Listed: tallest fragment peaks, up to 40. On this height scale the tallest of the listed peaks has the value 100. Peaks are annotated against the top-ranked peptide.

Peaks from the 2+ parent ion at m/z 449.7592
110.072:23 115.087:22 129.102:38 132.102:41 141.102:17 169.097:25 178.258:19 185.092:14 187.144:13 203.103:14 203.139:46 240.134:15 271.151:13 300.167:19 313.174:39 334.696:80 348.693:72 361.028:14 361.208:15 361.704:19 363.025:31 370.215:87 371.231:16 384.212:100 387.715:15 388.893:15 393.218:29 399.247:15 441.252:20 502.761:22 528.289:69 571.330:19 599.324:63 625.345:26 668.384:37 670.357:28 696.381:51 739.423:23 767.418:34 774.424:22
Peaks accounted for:
  384.21 b7^2
  348.69 b6^2
  528.29 b4
  696.38 b6
  203.14 y2
  132.10 y1
  313.17 b5^2
  668.38 a6
  767.42 b7
  625.35 b5
  169.10 PA internal
  739.42 a7
  441.25 prec-NH3^2
  141.10 PA-CO internal
  371.23 y4
  399.25 b3
  240.13 PAA internal
  271.15 b2
Top candidate: NRKEPAAL, probability 99%
Modified residues: none
Chemical formula: C38H67N13O12
Theoretical neutral mass: 897.5032 Da
Cleavages seen: 6 of 7
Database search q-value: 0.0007
Source protein: Serine/threonine-protein phosphatase 2A regulatory subunit B'' subunit gamma (PPP2R3C, Q969Q6)
Position in protein: 339-346
Species: Homo sapiens
Order not fixed by the main ion series: N1-R2

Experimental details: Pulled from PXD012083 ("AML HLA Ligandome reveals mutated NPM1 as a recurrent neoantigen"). Organism(s): Homo sapiens. Recorded for this sample: clinical group: acute myeloid leukemia; extract: HLA-bound peptides (immunoprecipitation). Digestion: none; peptides measured without protease treatment. Fragmentation used: HCD.